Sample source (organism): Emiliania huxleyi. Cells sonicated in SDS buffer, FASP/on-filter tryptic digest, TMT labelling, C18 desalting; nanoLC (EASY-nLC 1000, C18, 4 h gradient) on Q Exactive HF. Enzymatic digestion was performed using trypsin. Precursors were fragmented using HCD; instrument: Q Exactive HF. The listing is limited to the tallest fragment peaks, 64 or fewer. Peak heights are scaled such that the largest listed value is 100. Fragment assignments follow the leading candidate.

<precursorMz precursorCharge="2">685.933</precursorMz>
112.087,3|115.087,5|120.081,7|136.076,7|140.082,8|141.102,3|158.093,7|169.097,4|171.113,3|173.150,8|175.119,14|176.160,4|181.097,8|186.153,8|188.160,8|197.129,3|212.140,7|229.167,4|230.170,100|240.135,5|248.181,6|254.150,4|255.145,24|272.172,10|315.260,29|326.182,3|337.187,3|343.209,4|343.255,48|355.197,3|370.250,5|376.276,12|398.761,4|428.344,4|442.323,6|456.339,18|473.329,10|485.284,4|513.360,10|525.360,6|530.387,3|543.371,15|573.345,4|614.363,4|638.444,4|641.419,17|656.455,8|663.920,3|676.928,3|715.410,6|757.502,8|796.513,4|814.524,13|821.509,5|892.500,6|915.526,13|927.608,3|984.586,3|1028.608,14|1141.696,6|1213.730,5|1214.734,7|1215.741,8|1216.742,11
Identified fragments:
112.087 immonium R-NH3
141.102 AP-CO internal
158.093 y1-NH3+
169.097 AP internal
171.113 GI internal
175.119 y1+
230.170 intact tag
255.145 y2-NH3+
272.172 y2+
315.260 a1+
326.182 y3-NH3+
343.209 y3+
343.255 b1+
428.344 a2+
456.339 b2+
525.360 b3-H2O+
543.371 b3+
614.363 y6+
638.444 b4-H2O+
656.455 b4+
676.928 p-H2O++
715.410 y7+
757.502 b5+
796.513 b6-H2O+
814.524 b6+
915.526 y9+
927.608 b7+
1028.608 y10+
Best match: (+229.16)-LISLTGITAPR
Confidence: almost certain, 99%
Alternatives: none
Modified residues: a TMT 6/10/11-plex tag on the N-terminus | Formula: C59[13C]4H112N15[15N]O17 | Bond coverage: 10 of 10 | From protein: Tudor domain-containing protein (EMIHUDRAFT_452958, R1BI48) | Measured neutral mass: 1369.851 Da | Residues whose order the peaks leave open: none